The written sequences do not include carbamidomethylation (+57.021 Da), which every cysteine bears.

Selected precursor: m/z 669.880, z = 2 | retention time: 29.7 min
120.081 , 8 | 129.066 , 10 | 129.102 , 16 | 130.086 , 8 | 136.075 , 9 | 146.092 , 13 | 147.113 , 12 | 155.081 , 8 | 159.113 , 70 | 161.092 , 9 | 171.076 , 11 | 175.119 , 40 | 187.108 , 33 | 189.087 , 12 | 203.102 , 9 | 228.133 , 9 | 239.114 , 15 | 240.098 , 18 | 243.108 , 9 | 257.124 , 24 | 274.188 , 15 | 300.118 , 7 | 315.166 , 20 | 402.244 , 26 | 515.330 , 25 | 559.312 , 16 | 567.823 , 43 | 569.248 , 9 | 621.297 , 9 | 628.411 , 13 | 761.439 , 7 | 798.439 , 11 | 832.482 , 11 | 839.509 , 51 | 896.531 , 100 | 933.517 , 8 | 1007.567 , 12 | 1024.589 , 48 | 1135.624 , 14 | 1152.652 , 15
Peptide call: SVQQGPNLLQVR, near certain, 99%
Modified residues: none; Theoretical neutral mass: 1337.7415 Da; Bond coverage: 9 of 11; Protein: Transmembrane and immunoglobulin domain-containing protein 2 (TMIGD2, Q96BF3); Protein positions: 24-35; Neutral mass: 1337.745 Da; Residues whose order the peaks leave open: S1-V2, P6-N7
Marked peaks:
120.081 , 8 = none | 129.066 , 10 = none | 129.102 , 16 = none | 130.086 , 8 = none | 136.075 , 9 = none | 146.092 , 13 = none | 147.113 , 12 = none | 155.081 , 8 = internal GP | 159.113 , 70 = a2 | 161.092 , 9 = none | 171.076 , 11 = none | 175.119 , 40 = y1 | 187.108 , 33 = b2 | 189.087 , 12 = none | 203.102 , 9 = none | 228.133 , 9 = internal VQ | 239.114 , 15 = none | 240.098 , 18 = none | 243.108 , 9 = none | 257.124 , 24 = internal QQ | 274.188 , 15 = y2 | 300.118 , 7 = none | 315.166 , 20 = b3 | 402.244 , 26 = y3 | 515.330 , 25 = y4 | 559.312 , 16 = none | 567.823 , 43 = none | 569.248 , 9 = none | 621.297 , 9 = none | 628.411 , 13 = y5 | 761.439 , 7 = none | 798.439 , 11 = none | 832.482 , 11 = none | 839.509 , 51 = y7 | 896.531 , 100 = y8 | 933.517 , 8 = none | 1007.567 , 12 = y9-NH3 | 1024.589 , 48 = y9 | 1135.624 , 14 = y10-NH3 | 1152.652 , 15 = y10

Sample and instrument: The sample analysed here came from Homo sapiens. The sample: material: urine; clinical group: healthy; extract: protein fraction (ultrafiltration retentate, digested); fraction: fraction 3-5; method: LC-MS/MS, Q Exactive. For these spectra the fragmentation method was HCD.